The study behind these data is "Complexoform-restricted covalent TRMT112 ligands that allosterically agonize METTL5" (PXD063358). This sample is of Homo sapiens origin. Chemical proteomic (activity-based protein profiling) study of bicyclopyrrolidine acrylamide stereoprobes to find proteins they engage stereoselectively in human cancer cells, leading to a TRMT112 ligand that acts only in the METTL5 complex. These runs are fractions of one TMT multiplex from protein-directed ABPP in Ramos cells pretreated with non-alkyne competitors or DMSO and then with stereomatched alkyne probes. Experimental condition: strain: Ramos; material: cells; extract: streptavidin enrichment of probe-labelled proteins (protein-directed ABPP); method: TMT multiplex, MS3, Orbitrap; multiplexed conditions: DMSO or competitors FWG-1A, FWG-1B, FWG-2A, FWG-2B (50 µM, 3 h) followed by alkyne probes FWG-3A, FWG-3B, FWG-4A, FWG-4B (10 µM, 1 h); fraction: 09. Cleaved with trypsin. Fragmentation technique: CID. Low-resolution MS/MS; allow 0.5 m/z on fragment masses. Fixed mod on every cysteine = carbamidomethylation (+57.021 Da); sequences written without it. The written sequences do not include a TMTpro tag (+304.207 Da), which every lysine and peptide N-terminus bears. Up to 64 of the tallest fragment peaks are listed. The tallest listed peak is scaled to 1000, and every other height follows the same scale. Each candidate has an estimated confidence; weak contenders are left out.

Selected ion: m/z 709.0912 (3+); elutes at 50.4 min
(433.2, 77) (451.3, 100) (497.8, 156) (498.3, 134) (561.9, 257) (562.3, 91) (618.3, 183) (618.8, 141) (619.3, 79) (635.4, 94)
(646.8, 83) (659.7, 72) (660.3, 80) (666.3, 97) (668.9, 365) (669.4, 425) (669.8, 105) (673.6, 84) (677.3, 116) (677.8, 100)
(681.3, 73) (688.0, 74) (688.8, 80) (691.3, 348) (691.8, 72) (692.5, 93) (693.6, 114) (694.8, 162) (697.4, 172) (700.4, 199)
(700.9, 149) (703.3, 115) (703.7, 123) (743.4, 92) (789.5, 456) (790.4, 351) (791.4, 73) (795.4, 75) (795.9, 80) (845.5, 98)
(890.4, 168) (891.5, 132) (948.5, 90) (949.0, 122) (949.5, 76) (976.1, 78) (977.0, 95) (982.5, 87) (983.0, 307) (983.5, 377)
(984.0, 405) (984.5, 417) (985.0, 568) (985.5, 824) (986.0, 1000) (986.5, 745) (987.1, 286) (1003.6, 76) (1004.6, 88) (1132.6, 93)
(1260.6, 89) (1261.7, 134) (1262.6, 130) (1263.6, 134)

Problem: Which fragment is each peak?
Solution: y7 = 789.5, b6++ = 669.4, b4++ = 561.9, y5-NH3 or b5++ = 618.3, y8 = 890.4, y12++ = 694.8, b3++ = 497.8, p-H2O+++ = 703.3, b10++ = 845.5, y5 = 635.4, y11 = 1260.6, b9++ = 795.9, b12++ = 976.1, b2++ = 433.2, y9 = 1003.6

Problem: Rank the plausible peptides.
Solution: {"KQEQLTPGVVYVR": "99%"}

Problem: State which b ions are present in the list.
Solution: b2, b3, b4, b6, b9, b10 and b12.

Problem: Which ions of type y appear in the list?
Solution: y5, y7, y8, y9, y11 and y12.